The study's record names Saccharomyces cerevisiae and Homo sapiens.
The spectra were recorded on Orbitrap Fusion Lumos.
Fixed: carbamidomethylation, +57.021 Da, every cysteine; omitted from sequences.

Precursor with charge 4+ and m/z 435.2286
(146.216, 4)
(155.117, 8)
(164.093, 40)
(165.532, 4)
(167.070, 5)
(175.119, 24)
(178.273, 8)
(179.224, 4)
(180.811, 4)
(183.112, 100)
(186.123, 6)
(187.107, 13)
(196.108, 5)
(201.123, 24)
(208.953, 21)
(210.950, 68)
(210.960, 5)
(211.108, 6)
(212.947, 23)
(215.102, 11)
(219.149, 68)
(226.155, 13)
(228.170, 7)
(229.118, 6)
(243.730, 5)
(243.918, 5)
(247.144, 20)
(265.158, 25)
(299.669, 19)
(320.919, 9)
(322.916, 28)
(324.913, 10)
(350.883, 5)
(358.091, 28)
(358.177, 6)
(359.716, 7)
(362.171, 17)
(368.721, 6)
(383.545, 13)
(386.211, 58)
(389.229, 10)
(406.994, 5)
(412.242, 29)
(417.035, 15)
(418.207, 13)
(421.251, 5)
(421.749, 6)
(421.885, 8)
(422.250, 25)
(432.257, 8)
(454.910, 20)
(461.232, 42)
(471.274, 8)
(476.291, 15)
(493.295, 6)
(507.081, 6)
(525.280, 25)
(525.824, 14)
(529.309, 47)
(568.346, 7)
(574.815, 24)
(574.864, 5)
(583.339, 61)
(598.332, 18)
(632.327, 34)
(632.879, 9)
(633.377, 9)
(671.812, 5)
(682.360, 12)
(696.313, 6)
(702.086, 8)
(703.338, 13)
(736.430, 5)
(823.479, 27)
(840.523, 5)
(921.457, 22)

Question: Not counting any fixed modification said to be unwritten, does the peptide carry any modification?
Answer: Yes; phosphorylation on S10.

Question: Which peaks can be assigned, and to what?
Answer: y1+ +R (175.119) | y3+ +KE (432.257) | y4+ +P (529.309) | y4++ (265.158) | y5+ +S(+79.97) (696.313) | y7+ +PK (921.457) | y7++ (461.232) | y8++ +K (525.280) | y9++ +V (574.815) | y9+++ (383.545) | y10++ +D (632.327) | y10+++ (421.885) | y11+++ +V (454.910) | b2+ +EV (229.118) | y5-H3PO4+ (598.332) | y5-H3PO4++ (299.669) | y7-H3PO4+ (823.479) | y7-H3PO4++ (412.242) | y8-H3PO4++ (476.291) | y9-H3PO4++ (525.824) | y10-H3PO4++ (583.339) | y11-H3PO4++ (632.879) | b2-H2O+ (211.108) | b3-H2O+ (358.177) | a2+ (201.123) | internal VD-CO (187.107) | internal VD (215.102) | internal VF-CO (219.149) | internal KP (226.155) | internal VK (228.170) | internal VF (247.144) | internal FVD (362.171) | y11-H3PO4++ isotope (633.377)

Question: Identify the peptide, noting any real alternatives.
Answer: EVFVDVKPKS(+79.97)PKER
Chance of being right: 0.99

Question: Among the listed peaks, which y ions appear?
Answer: y1, y3, y4, y5, y7, y8, y9, y10 and y11.

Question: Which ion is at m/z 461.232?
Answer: m/z 461.232 represents y7++, namely the last 7 residues (PKSPKER), charge 2+.